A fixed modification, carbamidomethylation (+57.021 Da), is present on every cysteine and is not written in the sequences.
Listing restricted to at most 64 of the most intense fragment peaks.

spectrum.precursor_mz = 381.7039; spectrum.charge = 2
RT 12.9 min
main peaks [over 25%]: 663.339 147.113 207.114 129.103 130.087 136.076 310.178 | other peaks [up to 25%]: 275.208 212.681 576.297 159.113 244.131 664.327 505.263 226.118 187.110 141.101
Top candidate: VSADDKK - confident
Chemical formula: C31H55N9O13; Precursor mass error: +1.7 ppm; Cleavages seen: 5 of 6; Protein match: Chaperone protein DnaK (dnaK, Q57AD7); Position in protein: 552-558; Neutral mass: 761.393 Da
Labelled peaks:
y1-H2O: 129.103
y1-NH3: 130.087
y1: 147.113
a2: 159.113
b2: 187.110
y4-H2O^2+: 244.131
y2: 275.208
y4: 505.263
y5: 576.297
y6: 663.339

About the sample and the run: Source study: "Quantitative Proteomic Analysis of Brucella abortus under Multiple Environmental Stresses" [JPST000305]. This one is from Brucella abortus. Recorded for this sample: strain: 104-M; material: cells. Enzymatic digestion was performed using trypsin. Mass spectrometer: Q Exactive.